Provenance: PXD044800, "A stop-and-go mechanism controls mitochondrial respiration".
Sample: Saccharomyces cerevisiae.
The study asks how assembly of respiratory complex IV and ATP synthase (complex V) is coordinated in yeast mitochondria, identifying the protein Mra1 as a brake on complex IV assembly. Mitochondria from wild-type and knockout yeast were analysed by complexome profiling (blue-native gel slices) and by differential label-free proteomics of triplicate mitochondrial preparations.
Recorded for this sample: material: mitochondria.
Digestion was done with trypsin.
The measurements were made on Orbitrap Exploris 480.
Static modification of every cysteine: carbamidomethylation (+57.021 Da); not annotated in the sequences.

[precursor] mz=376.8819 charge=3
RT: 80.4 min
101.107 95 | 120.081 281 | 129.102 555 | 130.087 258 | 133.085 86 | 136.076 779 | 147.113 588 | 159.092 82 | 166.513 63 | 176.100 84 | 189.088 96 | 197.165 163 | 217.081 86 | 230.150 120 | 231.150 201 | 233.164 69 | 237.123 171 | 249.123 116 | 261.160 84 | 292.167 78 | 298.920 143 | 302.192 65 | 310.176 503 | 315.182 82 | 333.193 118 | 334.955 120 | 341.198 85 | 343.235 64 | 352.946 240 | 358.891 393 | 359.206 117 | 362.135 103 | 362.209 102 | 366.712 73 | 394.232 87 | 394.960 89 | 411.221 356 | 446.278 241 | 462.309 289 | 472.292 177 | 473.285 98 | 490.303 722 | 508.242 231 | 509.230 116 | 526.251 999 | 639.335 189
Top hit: KTFLIDTYK (99%)
PTMs: none
Elemental formula: C54H85N11O15
Calculated monoisotopic mass: 1127.6227 Da
Precursor mass error: +1.1 ppm
Explained intensity: 71%
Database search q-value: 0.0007
From protein: Large ribosomal subunit protein uL10m (MRPL11, P36521)
Location: 50-58
Taxon: Saccharomyces cerevisiae
Neutral mass: 1127.624 Da
Order not shown by the fragments: K1-T2, F3-L4
Fragment annotation:
101.107 95 = a1 | 120.081 281 = Imm-F | 129.102 555 = y1-H2O | 130.087 258 = y1-NH3 | 133.085 86 = unknown | 136.076 779 = Imm-Y | 147.113 588 = y1 | 159.092 82 = unknown | 166.513 63 = unknown | 176.100 84 = unknown | 189.088 96 = DT-CO internal | 197.165 163 = unknown | 217.081 86 = DT internal | 230.150 120 = b2 | 231.150 201 = unknown | 233.164 69 = FL-CO internal | 237.123 171 = unknown | 249.123 116 = TF internal | 261.160 84 = FL internal | 292.167 78 = y2-H2O | 298.920 143 = unknown | 302.192 65 = unknown | 310.176 503 = y2 | 315.182 82 = unknown | 333.193 118 = unknown | 334.955 120 = unknown | 341.198 85 = unknown | 343.235 64 = unknown | 352.946 240 = unknown | 358.891 393 = unknown | 359.206 117 = b3-H2O | 362.135 103 = unknown | 362.209 102 = TFL internal | 366.712 73 = unknown | 394.232 87 = unknown | 394.960 89 = unknown | 411.221 356 = y3 | 446.278 241 = unknown | 462.309 289 = a4 | 472.292 177 = b4-H2O | 473.285 98 = unknown | 490.303 722 = b4 | 508.242 231 = y4-H2O | 509.230 116 = y4-NH3 | 526.251 999 = y4 | 639.335 189 = y5